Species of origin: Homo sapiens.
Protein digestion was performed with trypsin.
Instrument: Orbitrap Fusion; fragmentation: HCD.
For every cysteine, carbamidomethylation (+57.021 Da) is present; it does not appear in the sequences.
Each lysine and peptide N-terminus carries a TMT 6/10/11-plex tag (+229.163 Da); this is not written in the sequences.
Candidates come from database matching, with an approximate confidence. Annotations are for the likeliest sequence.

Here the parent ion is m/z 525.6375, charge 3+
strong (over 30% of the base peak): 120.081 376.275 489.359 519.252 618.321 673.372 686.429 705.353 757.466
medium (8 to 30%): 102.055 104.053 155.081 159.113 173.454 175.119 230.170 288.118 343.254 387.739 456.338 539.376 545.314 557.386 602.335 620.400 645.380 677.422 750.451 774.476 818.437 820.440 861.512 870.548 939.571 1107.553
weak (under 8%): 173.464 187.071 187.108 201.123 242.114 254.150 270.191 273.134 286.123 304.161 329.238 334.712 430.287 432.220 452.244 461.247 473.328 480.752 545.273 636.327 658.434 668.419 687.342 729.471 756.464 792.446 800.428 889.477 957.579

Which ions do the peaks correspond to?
{"175.12": "y1+ +R", "304.16": "y2+ +E", "432.22": "y3+ +Q", "519.25": "y4+ +S", "618.32": "y5+ +V", "705.35": "y6+ +S", "818.44": "y7+ +L", "889.48": "y8+ +A", "343.25": "b1+ +L", "456.34": "b2+ +I", "557.39": "b3+ +T", "686.43": "b4+ +E", "757.47": "b5+ +A", "870.55": "b6+ +L", "957.58": "b7+ +S", "687.34": "y6-H2O+", "800.43": "y7-H2O+", "539.38": "b3-H2O+", "668.42": "b4-H2O+", "939.57": "b7-H2O+", "658.43": "a4+", "729.47": "a5+", "159.11": "SV-CO internal", "187.11": "SV internal", "201.12": "LS internal", "102.06": "Imm-E", "230.17": "intact tag"}

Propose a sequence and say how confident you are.
- LITEALSVSQER (99%)

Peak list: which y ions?
y1, y2, y3, y4, y5, y6, y7 and y8.

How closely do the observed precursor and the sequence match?
Calc. m/z 525.6366, error +1.8 ppm.

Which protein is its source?
Histone H1t (H1-6, P22492), residues 47 to 58.

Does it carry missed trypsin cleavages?
No missed cleavages.